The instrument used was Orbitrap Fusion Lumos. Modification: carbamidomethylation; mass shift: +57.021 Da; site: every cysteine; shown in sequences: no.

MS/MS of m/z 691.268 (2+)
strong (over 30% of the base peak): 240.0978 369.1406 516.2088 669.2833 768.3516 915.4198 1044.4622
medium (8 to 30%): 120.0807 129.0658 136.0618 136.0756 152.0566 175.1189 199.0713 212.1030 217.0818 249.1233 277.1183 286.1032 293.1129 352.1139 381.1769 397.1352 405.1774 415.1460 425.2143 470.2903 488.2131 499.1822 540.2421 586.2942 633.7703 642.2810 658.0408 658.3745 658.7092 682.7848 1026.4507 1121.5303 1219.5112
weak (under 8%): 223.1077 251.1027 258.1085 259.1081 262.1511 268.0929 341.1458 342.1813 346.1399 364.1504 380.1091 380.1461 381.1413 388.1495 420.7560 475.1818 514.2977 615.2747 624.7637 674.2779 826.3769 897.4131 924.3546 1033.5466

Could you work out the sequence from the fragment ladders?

The precursor appears at m/z 691.268 with charge 2+; its neutral mass is 1380.521 Da.

y ladder as read from the C-terminus, with water plus a proton (19.018) as the base:
y1 175.1189: +156.1011 = R
y2 262.1511: +87.0322 = S
y3 425.2143: +163.0632 = Y
y4 540.2421: +115.0278 = D
y5 669.2833: +129.0412 = E
y6 768.3516: +99.0683 = V
y7 915.4198: +147.0682 = F
y8 1044.4622: +129.0424 = E
The last y ion falls 337.07 short of MH+, which corresponds to an unassigned stretch

Result: [337.07 Da]EFVEDYSR, incomplete where a mass is shown.

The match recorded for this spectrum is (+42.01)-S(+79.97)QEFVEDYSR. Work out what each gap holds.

337.07 Da is (+42.01)-S(+79.97)Q, whose residues add up to 337.068.
The peptide's calculated mass is 1380.523 Da.

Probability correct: 0.99
Labelled peaks: y1 +R = 175.12, y2 +S = 262.15, y3 +Y = 425.21, y4 +D = 540.24, y5 +E = 669.28, y6 +V = 768.35, y7 +F = 915.42, y8 +E = 1044.46, y7-H2O = 897.41, y8-H2O = 1026.45, b2-H3PO4 = 240.10, b3-H3PO4 = 369.14, b4-H3PO4 = 516.21, b5-H3PO4 = 615.27, parent-H3PO4(2+) = 642.28, int YS-CO = 223.11, int EF-CO = 249.12, int YS = 251.10, int QE = 258.11, int EF-H2O = 259.11, int EF = 277.12, int QEF = 405.18, imm(F) = 120.08, imm(Y) = 136.08